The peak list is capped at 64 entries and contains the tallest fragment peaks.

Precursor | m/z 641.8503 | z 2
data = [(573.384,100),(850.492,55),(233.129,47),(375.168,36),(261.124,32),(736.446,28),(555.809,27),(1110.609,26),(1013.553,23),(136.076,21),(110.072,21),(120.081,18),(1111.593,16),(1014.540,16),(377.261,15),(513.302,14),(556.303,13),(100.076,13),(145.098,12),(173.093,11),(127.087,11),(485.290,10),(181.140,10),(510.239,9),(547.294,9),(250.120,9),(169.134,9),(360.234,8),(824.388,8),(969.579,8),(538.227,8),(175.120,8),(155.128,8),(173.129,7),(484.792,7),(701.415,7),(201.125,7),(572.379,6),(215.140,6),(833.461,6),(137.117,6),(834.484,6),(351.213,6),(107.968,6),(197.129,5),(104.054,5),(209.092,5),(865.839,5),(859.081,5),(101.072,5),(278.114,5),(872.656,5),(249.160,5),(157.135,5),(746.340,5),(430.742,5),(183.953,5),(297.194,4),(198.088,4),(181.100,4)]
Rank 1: ATPYNYPVPVR[Label:13C(6)]
Conf.: 99%
PTMs: a heavy SILAC label on R11; Molecular formula: C54[13C]6H89N15O16; Theoretical neutral mass: 1281.6813 Da; Share of listed intensity explained: 61%; From protein: NADH dehydrogenase [ubiquinone] 1 alpha subcomplex subunit 3 (NDUFA3, O95167); Location: 48-58; Neutral mass: 1281.686 Da
Peak labels: 136.076 (Y immonium), 145.098 (a2), 169.134 (int(PV-CO)), 173.093 (b2), 181.140 (y1), 197.129 (int(PV)), 233.129 (int(PY-CO)), 250.120 (int(YN-CO)), 261.124 (int(PY)), 278.114 (int(YN)), 360.234 (y3-NH3), 375.168 (int(PYN)), 377.261 (y3), 547.294 (y9-NH3²⁺), 555.809 (y9²⁺), 573.384 (y5), 736.446 (y6), 833.461 (y7-NH3), 850.492 (y7), 1013.553 (y8), 1110.609 (y9)

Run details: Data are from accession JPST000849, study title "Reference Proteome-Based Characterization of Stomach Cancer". The sample derives from Homo sapiens. Conditions of this sample: strain: SNU-16; material: cells; health: stomach cancer; fraction: fraction 6. Protease used: trypsin. These are HCD spectra acquired on Q Exactive.